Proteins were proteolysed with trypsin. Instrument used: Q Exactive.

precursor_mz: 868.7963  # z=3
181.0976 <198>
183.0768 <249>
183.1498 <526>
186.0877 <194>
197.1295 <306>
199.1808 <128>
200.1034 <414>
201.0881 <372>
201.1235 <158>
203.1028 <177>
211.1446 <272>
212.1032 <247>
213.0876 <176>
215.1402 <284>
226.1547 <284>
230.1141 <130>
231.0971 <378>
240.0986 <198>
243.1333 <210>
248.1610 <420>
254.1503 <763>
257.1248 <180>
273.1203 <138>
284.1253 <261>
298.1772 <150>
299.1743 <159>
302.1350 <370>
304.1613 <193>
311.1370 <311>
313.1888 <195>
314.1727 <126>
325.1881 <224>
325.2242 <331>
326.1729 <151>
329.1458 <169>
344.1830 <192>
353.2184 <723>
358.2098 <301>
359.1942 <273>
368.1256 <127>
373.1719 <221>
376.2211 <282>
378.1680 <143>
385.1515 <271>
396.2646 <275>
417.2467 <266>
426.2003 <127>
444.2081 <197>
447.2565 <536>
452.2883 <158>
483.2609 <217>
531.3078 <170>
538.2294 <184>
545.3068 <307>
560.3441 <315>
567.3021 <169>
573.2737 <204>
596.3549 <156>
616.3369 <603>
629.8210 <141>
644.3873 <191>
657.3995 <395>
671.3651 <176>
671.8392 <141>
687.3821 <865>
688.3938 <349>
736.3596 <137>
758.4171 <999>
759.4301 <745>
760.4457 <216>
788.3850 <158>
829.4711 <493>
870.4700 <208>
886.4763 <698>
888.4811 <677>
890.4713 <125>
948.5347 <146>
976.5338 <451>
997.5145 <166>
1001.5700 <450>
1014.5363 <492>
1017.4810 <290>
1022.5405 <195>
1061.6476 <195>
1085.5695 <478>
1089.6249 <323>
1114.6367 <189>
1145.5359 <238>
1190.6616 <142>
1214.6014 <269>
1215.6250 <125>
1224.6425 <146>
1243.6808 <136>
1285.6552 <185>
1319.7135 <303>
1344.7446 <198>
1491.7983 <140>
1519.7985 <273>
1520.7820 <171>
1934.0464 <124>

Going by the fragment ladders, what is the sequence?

With a charge of 3+, the precursor at m/z 868.7963 amounts to 2603.367 Da as a neutral molecule.

For the y series, read from the C-terminus and start from water plus a proton (19.018):
y2 304.1613: +285.1435 = tentatively E + R, or V + W, order unknown
y3 417.2467: +113.0854 = L/I
y4 545.3068: +128.0601 = Q
y5 616.3369: +71.0301 = A
y6 687.3821: +71.0452 = A
y7 758.4171: +71.0350 = A
y8 886.4763: +128.0592 = Q
y9 1014.5363: +128.0600 = Q
y10 1085.5695: +71.0332 = A
y11 1214.6014: +129.0319 = E
y12 1285.6552: +71.0538 = A
Remainder from the last y ion to MH+: 1318.72 = a stretch of undetermined residues

Here is the b series, read from the N-terminus and starting from a proton (1.007):
b 531.3078: +530.3005 = a stretch of undetermined residues
b 644.3873: +113.0795 = L/I
b 829.4711: +185.0838 = tentatively A + N, or G + Q, order unknown
b 976.5338: +147.0627 = F
b 1089.6249: +113.0911 = L/I
b 1190.6616: +101.0367 = T
b 1319.7135: +129.0519 = E
b 1519.7985: +200.0850 = tentatively A + E, order unknown

Combined: [530.3005 Da]L[185.0838 Da]FLTEAEAQQAAAQL[285.1435 Da]. These steps give only the mass of each gap. L is written for L/I.

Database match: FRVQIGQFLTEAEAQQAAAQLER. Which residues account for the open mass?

530.3005: FRVQ, 530.297 by calculation
185.0838: GQ, 185.080 by calculation
285.1435: ER, 285.144 by calculation
The peptide's calculated mass is 2603.346 Da.

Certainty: 0.99
Fragment assignments: y2 304.1613; y3 417.2467; y4 545.3068; y5 616.3369; y6 687.3821; y7 758.4171; y8 886.4763; y9 1014.5363; y10 1085.5695; y11 1214.6014; y12 1285.6552; b4 531.3078; b5 644.3873; b7 829.4711; b8 976.5338; b9 1089.6249; b10 1190.6616; b11 1319.7135; b13 1519.7985; b22^2 1215.6250; y9-NH3 997.5145; a13 1491.7983; internal-TEA-H2O 284.1253; internal-QIG 299.1743; internal-TEA 302.1350; internal-EAQ-H2O 311.1370; internal-AQL 313.1888; internal-LTE-H2O 326.1729; internal-EAQ 329.1458; internal-LTE 344.1830